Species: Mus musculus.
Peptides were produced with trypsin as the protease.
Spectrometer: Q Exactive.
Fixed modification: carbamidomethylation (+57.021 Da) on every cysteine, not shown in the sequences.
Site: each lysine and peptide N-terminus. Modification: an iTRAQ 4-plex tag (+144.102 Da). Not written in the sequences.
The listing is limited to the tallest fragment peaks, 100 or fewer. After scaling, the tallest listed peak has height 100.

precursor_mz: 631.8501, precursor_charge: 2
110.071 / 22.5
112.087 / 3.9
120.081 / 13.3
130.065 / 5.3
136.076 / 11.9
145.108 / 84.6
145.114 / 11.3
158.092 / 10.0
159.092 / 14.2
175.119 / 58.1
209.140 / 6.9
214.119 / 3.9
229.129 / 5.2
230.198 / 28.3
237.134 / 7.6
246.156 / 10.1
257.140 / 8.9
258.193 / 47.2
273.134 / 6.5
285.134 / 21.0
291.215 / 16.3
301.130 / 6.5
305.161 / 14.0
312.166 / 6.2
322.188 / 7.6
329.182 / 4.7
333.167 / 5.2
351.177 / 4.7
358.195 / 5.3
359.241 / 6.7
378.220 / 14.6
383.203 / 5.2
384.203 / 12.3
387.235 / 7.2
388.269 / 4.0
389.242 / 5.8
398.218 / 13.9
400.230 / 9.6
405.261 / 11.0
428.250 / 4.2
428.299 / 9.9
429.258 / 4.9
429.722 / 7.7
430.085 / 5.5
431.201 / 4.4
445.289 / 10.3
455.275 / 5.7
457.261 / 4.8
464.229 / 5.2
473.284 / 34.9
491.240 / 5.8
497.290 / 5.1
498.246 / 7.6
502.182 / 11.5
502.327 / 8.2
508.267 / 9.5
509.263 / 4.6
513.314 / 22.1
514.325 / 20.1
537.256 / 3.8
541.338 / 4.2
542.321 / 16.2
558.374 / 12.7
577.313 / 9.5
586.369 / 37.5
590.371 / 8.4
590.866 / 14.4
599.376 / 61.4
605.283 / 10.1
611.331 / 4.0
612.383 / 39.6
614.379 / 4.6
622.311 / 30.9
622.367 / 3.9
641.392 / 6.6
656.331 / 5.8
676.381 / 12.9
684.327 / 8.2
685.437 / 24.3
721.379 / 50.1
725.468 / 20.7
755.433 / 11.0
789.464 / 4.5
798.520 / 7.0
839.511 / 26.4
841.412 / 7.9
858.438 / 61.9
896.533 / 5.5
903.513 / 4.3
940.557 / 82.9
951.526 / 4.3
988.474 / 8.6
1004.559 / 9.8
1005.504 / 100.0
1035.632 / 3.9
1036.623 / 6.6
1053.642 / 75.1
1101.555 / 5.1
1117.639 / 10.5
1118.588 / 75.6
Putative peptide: IFHVNWFR
Posterior probability: 0.99
Modified residues: only the fixed ones
Theoretical neutral mass: 1261.6842 Da
Precursor error: +1.1 ppm
Order not fixed by the main ion series: none
Ions assigned:
  175.12 y1
  322.19 y2
  508.27 y3
  622.31 y4
  721.38 y5
  858.44 y6
  429.72 y6++
  1005.50 y7
  258.19 b1
  405.26 b2
  542.32 b3
  641.39 b4
  755.43 b5
  378.22 b5++
  158.09 y1-NH3
  305.16 y2-NH3
  491.24 y3-NH3
  605.28 y4-NH3
  841.41 y6-NH3
  988.47 y7-NH3
  230.20 a1
  514.33 a3
  351.18 internal-HVN
  384.20 internal-FHV
  498.25 internal-FHVN
  537.26 internal-HVNW
  110.07 Imm-H
  112.09 Imm-R-NH3
  120.08 Imm-F
  159.09 Imm-W
  145.11 cleaved tag